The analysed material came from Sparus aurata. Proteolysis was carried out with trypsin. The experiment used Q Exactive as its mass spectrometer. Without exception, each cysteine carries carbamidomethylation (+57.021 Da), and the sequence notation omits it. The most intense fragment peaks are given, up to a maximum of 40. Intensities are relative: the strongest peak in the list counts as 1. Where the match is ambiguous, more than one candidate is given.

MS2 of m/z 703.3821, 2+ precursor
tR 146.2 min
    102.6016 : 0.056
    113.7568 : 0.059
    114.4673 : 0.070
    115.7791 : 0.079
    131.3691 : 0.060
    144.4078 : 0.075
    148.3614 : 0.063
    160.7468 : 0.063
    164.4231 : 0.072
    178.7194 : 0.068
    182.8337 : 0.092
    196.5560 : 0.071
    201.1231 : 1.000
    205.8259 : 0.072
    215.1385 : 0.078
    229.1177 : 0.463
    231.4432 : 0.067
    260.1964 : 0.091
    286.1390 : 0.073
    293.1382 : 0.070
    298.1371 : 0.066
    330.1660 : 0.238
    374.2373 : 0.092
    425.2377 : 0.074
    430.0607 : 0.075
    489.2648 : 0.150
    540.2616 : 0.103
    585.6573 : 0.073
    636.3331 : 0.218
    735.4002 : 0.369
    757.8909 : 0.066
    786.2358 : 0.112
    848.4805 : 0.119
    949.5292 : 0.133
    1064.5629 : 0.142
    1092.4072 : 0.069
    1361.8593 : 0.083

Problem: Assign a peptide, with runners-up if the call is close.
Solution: DIIDTLVFDNLK, almost certain, 99%

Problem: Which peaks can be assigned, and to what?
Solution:
ion	m/z
a2	201.12
b2	229.12
y6	735.40
int(IDT)	330.17
y5	636.33
y4	489.26
y9	1064.56
y8	949.53
y7	848.48
b5-H2O	540.26
y3	374.24
y2	260.20
int(TL)	215.14

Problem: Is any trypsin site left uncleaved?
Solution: It has none.

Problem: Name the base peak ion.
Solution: That peak, m/z 201.1231, is a2: the first 2 residues (DI), charge 1+, minus CO.